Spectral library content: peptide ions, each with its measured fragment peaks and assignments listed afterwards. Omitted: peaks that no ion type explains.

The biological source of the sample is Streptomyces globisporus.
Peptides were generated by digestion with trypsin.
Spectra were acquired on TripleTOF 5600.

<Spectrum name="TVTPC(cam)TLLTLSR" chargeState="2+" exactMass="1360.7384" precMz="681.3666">
<ms2>
<pt m_z="70.068" abundance="20" label="P immonium"/>
<pt m_z="72.081" abundance="21" label="V immonium"/>
<pt m_z="86.097" abundance="60" label="L/I immonium"/>
<pt m_z="173.127" abundance="57" label="a2"/>
<pt m_z="201.124" abundance="80" label="b2"/>
<pt m_z="302.171" abundance="25" label="b3"/>
<pt m_z="476.288" abundance="9" label="y4"/>
<pt m_z="521.792" abundance="7" label="y9-H2O++"/>
<pt m_z="530.797" abundance="51" label="y9++"/>
<pt m_z="572.306" abundance="9" label="y10-H2O++"/>
<pt m_z="581.312" abundance="31" label="y10++"/>
<pt m_z="589.357" abundance="19" label="y5"/>
<pt m_z="702.439" abundance="20" label="y6"/>
<pt m_z="803.501" abundance="40" label="y7"/>
<pt m_z="963.533" abundance="30" label="y8"/>
<pt m_z="1060.571" abundance="100" label="y9"/>
<pt m_z="1161.624" abundance="23" label="y10"/>
</ms2>
</Spectrum>
Probability: 0.90